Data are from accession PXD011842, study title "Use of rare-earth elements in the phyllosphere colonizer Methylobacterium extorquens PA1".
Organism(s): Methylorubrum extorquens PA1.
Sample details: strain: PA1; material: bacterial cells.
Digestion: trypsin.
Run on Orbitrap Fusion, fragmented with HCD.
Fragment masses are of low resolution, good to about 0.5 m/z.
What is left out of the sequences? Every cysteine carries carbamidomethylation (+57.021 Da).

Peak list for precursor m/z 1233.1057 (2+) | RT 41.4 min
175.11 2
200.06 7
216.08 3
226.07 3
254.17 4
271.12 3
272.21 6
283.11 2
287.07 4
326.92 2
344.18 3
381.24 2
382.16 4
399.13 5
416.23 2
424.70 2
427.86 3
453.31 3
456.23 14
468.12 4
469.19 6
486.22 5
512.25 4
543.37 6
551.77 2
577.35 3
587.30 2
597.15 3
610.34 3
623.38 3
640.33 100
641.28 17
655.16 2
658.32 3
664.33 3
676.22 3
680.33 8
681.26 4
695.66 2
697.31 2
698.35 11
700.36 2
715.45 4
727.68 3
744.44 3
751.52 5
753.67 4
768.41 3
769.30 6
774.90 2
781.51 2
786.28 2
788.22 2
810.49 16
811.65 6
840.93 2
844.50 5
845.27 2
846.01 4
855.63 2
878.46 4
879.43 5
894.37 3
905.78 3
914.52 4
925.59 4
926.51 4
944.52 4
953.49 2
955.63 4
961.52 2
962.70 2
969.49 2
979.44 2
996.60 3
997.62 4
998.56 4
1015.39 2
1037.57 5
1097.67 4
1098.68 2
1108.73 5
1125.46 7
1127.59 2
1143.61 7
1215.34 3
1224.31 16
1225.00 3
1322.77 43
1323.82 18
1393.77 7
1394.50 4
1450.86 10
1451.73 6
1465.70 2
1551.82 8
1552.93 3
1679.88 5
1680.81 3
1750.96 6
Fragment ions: y1 at 175.11; y2 at 272.21; y4 at 456.23; y5 at 543.37; y6 at 640.33; y8 at 810.49; y9 at 925.59; y10 at 996.60; y11 at 1097.67; y13 at 1322.77; y14 at 1393.77; y15 at 1450.86; y16 at 1551.82; y17 at 1679.88; y18 at 1750.96; y19^2+ at 926.51; b2 at 200.06; b3 at 271.12; b5 at 486.22; b7 at 715.45; b9 at 914.52; b12 at 1143.61; y6-NH3 at 623.38; b4-H2O at 381.24; b4-NH3 at 382.16; b5-NH3 at 469.19; b7-NH3 at 698.35; b8-H2O at 768.41; b8-NH3 at 769.30; b10-H2O at 997.62; prec-H2O^2+ at 1224.31; y6 isotope at 641.28; y8 isotope at 811.65; y11 isotope at 1098.68; y13 isotope at 1323.82; y16 isotope at 1552.93; y17 isotope at 1680.81
Putative peptide: QAAQSQTAQTGAPQTADGIPSPSPR (almost certain, 99%)
Molecular formula: C101H165N33O39; Mass error: +1.1 ppm; Share of listed intensity explained: 65%; Cleavages seen: 19 of 24; From protein: Membrane protein insertase YidC (yidC, A9W590); Location: 36-60; Observed mass: 2464.197 Da